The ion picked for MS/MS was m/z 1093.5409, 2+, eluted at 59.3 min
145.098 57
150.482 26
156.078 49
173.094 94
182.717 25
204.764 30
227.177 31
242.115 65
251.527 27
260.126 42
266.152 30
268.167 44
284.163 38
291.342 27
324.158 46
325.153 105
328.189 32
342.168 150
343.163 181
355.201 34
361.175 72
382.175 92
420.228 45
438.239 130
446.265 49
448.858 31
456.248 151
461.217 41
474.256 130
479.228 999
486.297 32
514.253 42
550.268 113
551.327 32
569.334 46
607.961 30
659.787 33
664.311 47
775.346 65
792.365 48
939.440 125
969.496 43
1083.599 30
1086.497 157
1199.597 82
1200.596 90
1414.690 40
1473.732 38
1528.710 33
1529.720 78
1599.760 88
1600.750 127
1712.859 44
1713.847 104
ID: TASTIIADDVIFFQNAPPEH
Match probability: 99%
Also possible: none close
Formula: C99H148N24O32
Theoretical neutral mass: 2185.0691 Da
Explained intensity: 74%
Backbone bonds with an ion: 15 of 19
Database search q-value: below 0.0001
Protein match: Single-stranded DNA-binding protein, mitochondrial (LOC113508427, A0A7E5X262)
Protein positions: 127-146
Taxon: Trichoplusia ni
Precursor neutral mass: 2185.067 Da
Residues the ladder does not order: T1-A2, D8-V10, P18-E19
Assigned peaks: 156.078 y1 | 382.175 y3 | 479.228 y4 | 550.268 y5 | 664.311 y6 | 792.365 y7 | 939.440 y8 | 1086.497 y9 | 1199.597 y10 | 1528.710 y13 | 1599.760 y14 | 1712.859 y15 | 173.094 b2 | 260.126 b3 | 361.175 b4 | 474.256 b5 | 461.217 y4-H2O | 775.346 y7-NH3 | 242.115 b3-H2O | 343.163 b4-H2O | 456.248 b5-H2O | 569.334 b6-H2O | 969.496 b10-H2O | 145.098 a2 | 446.265 a5 | 227.177 internal II | 266.152 internal APP | 324.158 internal PPE | 328.189 internal DVI | 1200.596 y10 isotope | 1600.750 y14 isotope

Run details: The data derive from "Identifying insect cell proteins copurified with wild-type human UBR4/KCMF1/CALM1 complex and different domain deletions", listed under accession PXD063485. The sample derives from Trichoplusia ni. Sample details: strain: High Five cells; material: purified recombinant human UBR4/KCMF1/CALM1 complex with copurified insect proteins; extract: HisTrap affinity and size-exclusion purification. Cleaved with trypsin. Instrument: Orbitrap Exploris 480, HCD.